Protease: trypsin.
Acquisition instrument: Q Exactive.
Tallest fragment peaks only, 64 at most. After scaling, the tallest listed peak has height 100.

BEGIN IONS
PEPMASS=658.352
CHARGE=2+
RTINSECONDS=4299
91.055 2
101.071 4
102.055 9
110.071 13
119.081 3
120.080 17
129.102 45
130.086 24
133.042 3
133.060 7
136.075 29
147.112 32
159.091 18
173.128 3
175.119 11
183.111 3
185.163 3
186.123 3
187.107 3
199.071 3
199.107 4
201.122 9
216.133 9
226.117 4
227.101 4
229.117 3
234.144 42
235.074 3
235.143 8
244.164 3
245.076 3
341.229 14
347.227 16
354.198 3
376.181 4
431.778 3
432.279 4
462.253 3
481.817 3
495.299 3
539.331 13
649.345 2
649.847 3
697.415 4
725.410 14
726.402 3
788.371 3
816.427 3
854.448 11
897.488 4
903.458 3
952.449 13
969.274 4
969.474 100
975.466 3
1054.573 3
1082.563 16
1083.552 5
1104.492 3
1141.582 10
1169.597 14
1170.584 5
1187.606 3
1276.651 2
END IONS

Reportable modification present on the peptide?
None to report.

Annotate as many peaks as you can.
y1 +K = 147.112, y2 +S = 234.144, y3 +L = 347.227, y4 +D = 462.253, y8 = 975.466, b3 +RLA = 341.229, b5 +PT = 539.331, b6 +W = 725.410, b7 +E = 854.448, b8 +D = 969.474, b9 +L = 1082.563, b10 +S = 1169.597, y1-H2O = 129.102, y1-NH3 = 130.086, y2-H2O = 216.133, y10-H2O = 1141.582, b6-H2O^2 = 354.198, b8-NH3 = 952.449, a6 = 697.415, p-H2O^2 = 649.345, p-NH3^2 = 649.847, int. LS-CO = 173.128, int. LS-H2O = 183.111, int. PT = 199.107, int. LS = 201.122, int. DL = 229.117, int. ED = 245.076, immonium E = 102.055, immonium W = 159.091

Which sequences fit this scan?
RLAPTWEDLSK
Chance of being right: 99%
Could also be: none found

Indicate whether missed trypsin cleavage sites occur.
1 found, after R1.